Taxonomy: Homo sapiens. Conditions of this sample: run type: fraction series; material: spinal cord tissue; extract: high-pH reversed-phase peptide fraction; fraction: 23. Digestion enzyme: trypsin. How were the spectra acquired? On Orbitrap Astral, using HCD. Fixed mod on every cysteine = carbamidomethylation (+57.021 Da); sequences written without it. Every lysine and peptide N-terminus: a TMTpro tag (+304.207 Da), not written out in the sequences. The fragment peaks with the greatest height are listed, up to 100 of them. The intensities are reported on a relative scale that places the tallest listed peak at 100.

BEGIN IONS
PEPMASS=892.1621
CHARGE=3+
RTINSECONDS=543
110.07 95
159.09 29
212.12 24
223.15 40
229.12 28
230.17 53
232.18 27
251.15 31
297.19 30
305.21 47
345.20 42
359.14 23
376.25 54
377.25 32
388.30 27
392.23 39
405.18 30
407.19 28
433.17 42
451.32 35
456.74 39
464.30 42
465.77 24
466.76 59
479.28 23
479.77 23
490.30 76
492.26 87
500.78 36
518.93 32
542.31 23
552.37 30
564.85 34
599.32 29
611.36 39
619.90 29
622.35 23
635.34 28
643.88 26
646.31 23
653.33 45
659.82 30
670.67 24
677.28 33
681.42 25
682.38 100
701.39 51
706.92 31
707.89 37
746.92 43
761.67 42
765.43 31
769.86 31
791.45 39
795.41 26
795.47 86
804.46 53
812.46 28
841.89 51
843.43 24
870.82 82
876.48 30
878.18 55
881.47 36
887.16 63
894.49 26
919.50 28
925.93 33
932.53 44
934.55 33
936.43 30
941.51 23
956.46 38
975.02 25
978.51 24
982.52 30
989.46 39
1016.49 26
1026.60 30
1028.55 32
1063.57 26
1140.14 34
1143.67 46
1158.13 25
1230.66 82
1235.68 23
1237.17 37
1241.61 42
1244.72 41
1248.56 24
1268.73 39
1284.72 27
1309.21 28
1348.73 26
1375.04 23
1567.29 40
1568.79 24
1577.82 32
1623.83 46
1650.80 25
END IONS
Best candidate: ANPNAR(+0.98)ALNGFTPLHIACK, likely; or ANPNARALN(+0.98)GFTPLHIACK, unlikely
Protein match: Ankyrin-2 (ANK2, Q01484)
Location: 389-407
Species: Homo sapiens
Observed mass: 2673.464 Da
Peak labels, assuming the first: 682.38 (y3), 110.07 (imm H), 492.26 (b7-NH3++), 795.47 (y4), 490.30 (b2), 466.76 (y5++), 376.25 (b1), 701.39 (b4), 305.21 (cleaved tag), 932.53 (y5), 456.74 (b6-NH3++), 611.36 (y2), 500.78 (b7++), 451.32 (y1), 982.52 (b7-H2O), 1284.72 (b10), 622.35 (y8++)